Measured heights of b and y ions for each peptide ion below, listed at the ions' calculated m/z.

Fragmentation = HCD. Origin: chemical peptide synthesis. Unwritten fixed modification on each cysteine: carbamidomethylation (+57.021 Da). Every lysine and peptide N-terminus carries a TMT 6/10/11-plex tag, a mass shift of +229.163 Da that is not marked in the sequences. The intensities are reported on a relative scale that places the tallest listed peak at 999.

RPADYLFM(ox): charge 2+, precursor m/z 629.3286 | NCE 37
166.05 (I=360) y1
313.12 (I=270) y2
335.20 (I=999) b4^2
386.27 (I=110) b1
416.73 (I=410) b5^2
473.27 (I=559) b6^2
546.81 (I=370) b7^2
554.36 (I=20) b3
669.39 (I=300) b4
832.45 (I=210) b5
945.54 (I=260) b6
1092.60 (I=40) b7

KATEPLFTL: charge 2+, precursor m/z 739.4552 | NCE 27
233.15 (I=100) y2
380.22 (I=40) y3
444.78 (I=170) b4^2
493.30 (I=70) y4
549.85 (I=480) b6^2
587.43 (I=20) b1
590.35 (I=120) y5
623.38 (I=999) b7^2
658.47 (I=10) b2
673.91 (I=769) b8^2
759.51 (I=20) b3
888.56 (I=130) b4
1098.69 (I=60) b6
1245.76 (I=50) b7

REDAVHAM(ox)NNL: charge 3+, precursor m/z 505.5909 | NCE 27
132.10 (I=100) y1
246.14 (I=166) y2
315.67 (I=466) b3^2
351.19 (I=67) b4^2
360.19 (I=67) y3
400.73 (I=166) b5^2
469.26 (I=999) b6^2
504.77 (I=566) b7^2
507.22 (I=67) y4
578.29 (I=533) b8^2
635.31 (I=500) b9^2
692.34 (I=533) b10^2
715.32 (I=33) y6
800.45 (I=33) b5
885.42 (I=67) y8

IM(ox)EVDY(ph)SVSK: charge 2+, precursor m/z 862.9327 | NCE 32
343.25 (I=999) b1
376.28 (I=589) y1
463.31 (I=699) y2
490.29 (I=230) b2
562.38 (I=210) y3
619.33 (I=230) b3
649.41 (I=210) y4
718.40 (I=170) b4
833.43 (I=370) b5
892.44 (I=619) y5
1007.46 (I=320) y6
1076.46 (I=60) b6
1106.53 (I=230) y7
1163.49 (I=50) b7
1235.58 (I=110) y8
1262.56 (I=70) b8
1349.59 (I=30) b9
1382.61 (I=120) y9

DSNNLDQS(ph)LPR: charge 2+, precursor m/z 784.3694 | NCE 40
175.12 (I=639) y1
272.17 (I=639) y2
345.20 (I=699) b1
385.26 (I=200) y3
432.23 (I=140) b2
546.27 (I=350) b3
660.32 (I=729) b4
773.40 (I=240) b5
888.43 (I=999) b6
1016.48 (I=70) b7

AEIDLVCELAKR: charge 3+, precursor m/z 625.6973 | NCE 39
175.12 (I=300) y1
301.21 (I=140) b1
302.21 (I=20) y3^2
358.75 (I=130) y4^2
423.27 (I=30) y5^2
430.25 (I=290) b2
503.29 (I=30) y6^2
532.38 (I=20) y2
543.33 (I=90) b3
552.82 (I=30) y7^2
603.41 (I=40) y3
609.37 (I=200) y8^2
658.36 (I=999) b4
666.88 (I=50) y9^2
716.50 (I=50) y4
723.42 (I=80) y10^2
771.45 (I=400) b5
787.94 (I=60) y11^2
845.54 (I=60) y5
870.51 (I=170) b6
1005.57 (I=170) y6
1030.54 (I=50) b7
1104.64 (I=80) y7
1159.59 (I=90) b8
1217.72 (I=50) y8
1272.67 (I=40) b9
1445.83 (I=20) y10

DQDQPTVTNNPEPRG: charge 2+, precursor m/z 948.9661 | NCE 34
329.19 (I=749) y3
345.20 (I=500) b1
473.26 (I=130) b2
555.29 (I=200) y5
588.28 (I=999) b3
669.33 (I=60) y6
716.34 (I=400) b4
783.37 (I=50) y7
813.39 (I=30) b5
884.42 (I=170) y8
911.45 (I=30) b14^2
914.44 (I=120) b6
983.49 (I=50) y9
1013.51 (I=120) b7
1084.54 (I=40) y10
1114.56 (I=40) b8
1181.59 (I=380) y11
1228.60 (I=70) b9
1309.65 (I=410) y12
1342.64 (I=110) b10
1424.68 (I=70) y13
1552.73 (I=130) y14
1568.74 (I=70) b12

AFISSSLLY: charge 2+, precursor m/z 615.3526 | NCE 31
182.08 (I=150) y1
295.17 (I=200) y2
448.28 (I=80) b2
561.36 (I=220) b3
648.39 (I=130) b4
735.42 (I=140) b5
822.46 (I=999) b6
935.54 (I=799) b7
1048.62 (I=130) b8

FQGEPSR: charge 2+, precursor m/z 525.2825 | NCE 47
175.12 (I=959) y1
262.15 (I=70) y2
359.20 (I=999) y3
377.24 (I=380) b1
488.25 (I=30) y4
505.30 (I=440) b2
545.27 (I=170) y5
562.32 (I=490) b3
673.33 (I=140) y6
691.36 (I=509) b4